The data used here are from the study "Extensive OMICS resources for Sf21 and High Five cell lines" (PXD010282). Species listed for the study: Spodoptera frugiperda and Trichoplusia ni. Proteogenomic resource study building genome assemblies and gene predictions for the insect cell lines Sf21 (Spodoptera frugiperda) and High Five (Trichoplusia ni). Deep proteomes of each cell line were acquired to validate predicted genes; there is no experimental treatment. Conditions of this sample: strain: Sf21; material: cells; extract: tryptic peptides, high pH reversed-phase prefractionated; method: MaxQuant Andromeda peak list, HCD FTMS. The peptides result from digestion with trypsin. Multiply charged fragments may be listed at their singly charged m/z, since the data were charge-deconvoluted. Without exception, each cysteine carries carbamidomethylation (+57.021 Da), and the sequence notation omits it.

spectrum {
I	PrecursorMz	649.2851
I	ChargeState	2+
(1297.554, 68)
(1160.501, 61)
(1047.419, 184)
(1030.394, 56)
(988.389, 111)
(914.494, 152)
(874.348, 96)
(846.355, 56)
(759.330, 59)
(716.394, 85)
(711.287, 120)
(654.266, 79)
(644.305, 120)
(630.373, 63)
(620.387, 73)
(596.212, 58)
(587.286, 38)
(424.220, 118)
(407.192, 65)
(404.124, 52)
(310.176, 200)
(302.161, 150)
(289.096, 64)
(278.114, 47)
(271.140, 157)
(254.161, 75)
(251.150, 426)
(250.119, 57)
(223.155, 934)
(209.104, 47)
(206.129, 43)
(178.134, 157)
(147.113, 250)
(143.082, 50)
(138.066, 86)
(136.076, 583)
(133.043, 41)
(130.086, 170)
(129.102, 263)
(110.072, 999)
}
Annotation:
147.113 y1
310.176 y2
424.220 y3
587.286 y4
644.305 y5
759.330 y6
1047.419 y8
1160.501 y9
251.150 b2
654.266 b5
711.287 b6
874.348 b7
988.389 b8
129.102 y1-H2O
130.086 y1-NH3
407.192 y3-NH3
1030.394 y8-NH3
223.155 a2
846.355 a7
1297.554 parent
250.119 internal YN-CO
278.114 internal YN
289.096 internal CQ
404.124 internal CQD
110.072 immonium H
133.043 immonium C(cam)
136.076 immonium Y
Plausible peptides:
- HICQDGYNYK (almost certain, 99%)
Mods: only the fixed ones | Calculated monoisotopic mass: 1296.5557 Da | Mass error: -0.1 ppm | Intensity explained: 82% | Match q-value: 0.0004 | Observed mass: 1296.556 Da | Specificity: one end was not made by the enzyme